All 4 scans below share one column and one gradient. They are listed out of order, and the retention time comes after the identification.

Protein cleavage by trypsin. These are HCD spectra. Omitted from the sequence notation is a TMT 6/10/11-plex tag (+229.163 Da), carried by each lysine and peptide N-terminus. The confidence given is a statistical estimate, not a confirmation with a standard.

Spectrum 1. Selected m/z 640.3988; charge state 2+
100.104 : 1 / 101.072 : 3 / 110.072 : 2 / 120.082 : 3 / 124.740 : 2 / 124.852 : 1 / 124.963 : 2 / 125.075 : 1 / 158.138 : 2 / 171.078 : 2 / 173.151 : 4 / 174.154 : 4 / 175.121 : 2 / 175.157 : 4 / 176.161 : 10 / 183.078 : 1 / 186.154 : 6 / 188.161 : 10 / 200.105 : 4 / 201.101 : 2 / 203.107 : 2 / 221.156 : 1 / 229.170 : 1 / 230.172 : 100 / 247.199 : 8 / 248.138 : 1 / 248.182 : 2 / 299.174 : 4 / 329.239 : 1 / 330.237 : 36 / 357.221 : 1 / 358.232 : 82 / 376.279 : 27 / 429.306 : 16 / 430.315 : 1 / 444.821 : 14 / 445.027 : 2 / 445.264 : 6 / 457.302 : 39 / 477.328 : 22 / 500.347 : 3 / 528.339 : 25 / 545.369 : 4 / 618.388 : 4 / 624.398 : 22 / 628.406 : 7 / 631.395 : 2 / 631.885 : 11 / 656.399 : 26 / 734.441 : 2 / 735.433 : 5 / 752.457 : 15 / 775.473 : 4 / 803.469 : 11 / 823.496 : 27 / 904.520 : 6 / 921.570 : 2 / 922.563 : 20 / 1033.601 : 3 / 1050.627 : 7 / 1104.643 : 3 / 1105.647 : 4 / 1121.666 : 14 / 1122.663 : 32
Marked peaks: 376.28 = y1 +K | 477.33 = y2 +T | 624.40 = y3 +F | 752.46 = y4 +Q | 823.50 = y5 +A | 922.56 = y6 +V | 358.23 = b1 +Q | 457.30 = b2 +V | 528.34 = b3 +A | 656.40 = b4 +Q | 803.47 = b5 +F | 904.52 = b6 +T | 734.44 = y4-H2O | 735.43 = y4-NH3 | 330.24 = a1 | 429.31 = a2 | 500.35 = a3 | 628.41 = a4 | 775.47 = a5 | 631.40 = parent-H2O++ | 631.89 = parent-NH3++ | 200.11 = internal-AQ | 299.17 = internal-VAQ | 101.07 = Q immonium | 120.08 = F immonium | 230.17 = cleaved tag
Best hit: QVAQFTK
Confidence: confident
tR = 29.2 min

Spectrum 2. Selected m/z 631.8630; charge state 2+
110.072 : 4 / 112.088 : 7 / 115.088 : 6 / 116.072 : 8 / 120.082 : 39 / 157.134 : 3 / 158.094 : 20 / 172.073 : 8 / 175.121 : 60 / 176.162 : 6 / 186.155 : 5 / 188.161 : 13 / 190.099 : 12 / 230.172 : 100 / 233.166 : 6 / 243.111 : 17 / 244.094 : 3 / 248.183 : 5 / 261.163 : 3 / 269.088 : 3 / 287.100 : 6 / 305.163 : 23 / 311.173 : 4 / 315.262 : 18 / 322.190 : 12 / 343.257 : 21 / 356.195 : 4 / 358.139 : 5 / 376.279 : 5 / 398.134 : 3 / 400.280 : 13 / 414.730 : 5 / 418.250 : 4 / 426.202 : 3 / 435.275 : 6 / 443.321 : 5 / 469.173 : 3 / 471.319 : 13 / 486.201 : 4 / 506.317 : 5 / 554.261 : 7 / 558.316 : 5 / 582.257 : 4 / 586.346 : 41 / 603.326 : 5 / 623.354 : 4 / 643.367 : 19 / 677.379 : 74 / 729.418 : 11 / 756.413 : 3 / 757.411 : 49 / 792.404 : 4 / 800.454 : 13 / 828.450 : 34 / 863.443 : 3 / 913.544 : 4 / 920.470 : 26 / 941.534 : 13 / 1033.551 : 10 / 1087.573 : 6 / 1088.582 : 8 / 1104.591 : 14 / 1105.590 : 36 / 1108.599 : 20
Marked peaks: 175.12 = y1 +R | 322.19 = y2 +F | 435.28 = y3 +L | 506.32 = y4 +A | 677.38 = y6 +GN | 792.40 = y7 +D | 863.44 = y8 +A | 920.47 = y9 +G | 343.26 = b1 +L | 400.28 = b2 +G | 471.32 = b3 +A | 586.35 = b4 +D | 643.37 = b5 +G | 757.41 = b6 +N | 828.45 = b7 +A | 941.53 = b8 +L | 158.09 = y1-NH3 | 305.16 = y2-NH3 | 418.25 = y3-NH3 | 603.33 = y5-NH3 | 315.26 = a1 | 443.32 = a3 | 729.42 = a6 | 800.45 = a7 | 913.54 = a8 | 623.35 = parent-NH3++ | 172.07 = internal-GN | 233.17 = internal-LF-CO | 243.11 = internal-GNA | 244.09 = internal-GAD | 261.16 = internal-LF | 287.10 = internal-DGN | 356.20 = internal-GNAL | 358.14 = internal-ADGN | 112.09 = R-NH3 immonium | 120.08 = F immonium | 230.17 = cleaved tag
Best hit: LGADGNALFR
Confidence: confident
tR = 34.4 min

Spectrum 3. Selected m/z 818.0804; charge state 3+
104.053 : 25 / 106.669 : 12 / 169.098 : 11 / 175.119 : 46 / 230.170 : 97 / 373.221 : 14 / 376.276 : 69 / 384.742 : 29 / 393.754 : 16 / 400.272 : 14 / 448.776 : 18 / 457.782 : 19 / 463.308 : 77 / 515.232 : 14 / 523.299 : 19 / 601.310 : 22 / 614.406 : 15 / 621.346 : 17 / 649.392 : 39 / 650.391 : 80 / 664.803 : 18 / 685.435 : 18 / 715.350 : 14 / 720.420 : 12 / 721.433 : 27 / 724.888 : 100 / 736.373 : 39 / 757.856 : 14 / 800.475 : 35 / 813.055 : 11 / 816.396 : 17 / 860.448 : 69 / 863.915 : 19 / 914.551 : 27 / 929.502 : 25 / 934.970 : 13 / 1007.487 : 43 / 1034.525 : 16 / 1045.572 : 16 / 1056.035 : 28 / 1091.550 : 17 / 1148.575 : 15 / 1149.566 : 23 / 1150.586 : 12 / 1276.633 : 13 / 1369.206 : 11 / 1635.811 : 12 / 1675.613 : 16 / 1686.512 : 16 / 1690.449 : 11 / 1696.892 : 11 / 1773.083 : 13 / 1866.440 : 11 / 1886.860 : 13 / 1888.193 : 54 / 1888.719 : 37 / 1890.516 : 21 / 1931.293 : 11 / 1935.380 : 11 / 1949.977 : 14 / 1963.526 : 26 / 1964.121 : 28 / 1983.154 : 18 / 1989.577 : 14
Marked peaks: 175.12 = y1 +R | 373.22 = y3 +PT | 601.31 = y5 +PM | 715.35 = y6 +N | 816.40 = y7 +T | 929.50 = y8 +I | 400.27 = b2 +AV | 614.41 = b4 +IT | 685.44 = b5 +A | 914.55 = b7 +TQ | 1045.57 = b8 +M | 104.05 = M immonium | 230.17 = cleaved tag
Best hit: AVITATQMMESMITNPMPTR
Confidence: fairly confident
tR = 45.4 min

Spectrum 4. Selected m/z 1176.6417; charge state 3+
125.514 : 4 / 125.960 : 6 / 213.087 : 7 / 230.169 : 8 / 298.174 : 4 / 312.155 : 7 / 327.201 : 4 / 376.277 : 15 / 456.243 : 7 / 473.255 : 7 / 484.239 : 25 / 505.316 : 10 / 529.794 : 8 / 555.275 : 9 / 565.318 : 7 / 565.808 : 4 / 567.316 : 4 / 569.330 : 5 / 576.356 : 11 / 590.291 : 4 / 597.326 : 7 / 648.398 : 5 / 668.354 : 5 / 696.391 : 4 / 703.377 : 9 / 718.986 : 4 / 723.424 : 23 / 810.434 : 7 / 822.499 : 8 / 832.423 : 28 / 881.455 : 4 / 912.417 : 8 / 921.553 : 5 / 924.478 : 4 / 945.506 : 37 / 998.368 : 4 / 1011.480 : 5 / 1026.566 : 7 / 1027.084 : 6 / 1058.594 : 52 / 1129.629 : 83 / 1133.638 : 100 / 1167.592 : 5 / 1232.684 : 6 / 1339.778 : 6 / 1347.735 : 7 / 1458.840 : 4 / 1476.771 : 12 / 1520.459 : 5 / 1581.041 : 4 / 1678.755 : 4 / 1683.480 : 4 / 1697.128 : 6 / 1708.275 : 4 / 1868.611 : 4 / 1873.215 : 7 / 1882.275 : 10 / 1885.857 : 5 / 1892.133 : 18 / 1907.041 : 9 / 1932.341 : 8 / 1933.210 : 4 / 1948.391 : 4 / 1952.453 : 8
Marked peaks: 376.28 = y1 +K | 505.32 = y2 +E | 576.36 = y3 +A | 723.42 = y4 +F | 822.50 = y5 +V | 921.55 = y6 +V | 1133.64 = y8 +PD | 567.32 = y8++ | 1232.68 = y9 +V | 1347.74 = y10 +D | 1476.77 = y11 +E | 590.29 = b4 | 703.38 = b5 +I | 832.42 = b6 +E | 945.51 = b7 +I | 1058.59 = b8 +I | 1129.63 = b9 +A | 1339.78 = b11 +PL | 213.09 = internal-PD | 298.17 = internal-PLS | 312.16 = internal-DVP | 327.20 = internal-IVN | 456.24 = internal-EIVN | 484.24 = internal-PLSGE | 597.33 = internal-PLSGEI | 230.17 = cleaved tag
Best hit: DTGSIEIIAPLSGEIVNIEDVPDVVFAEK
Confidence: fairly confident
tR = 48.2 min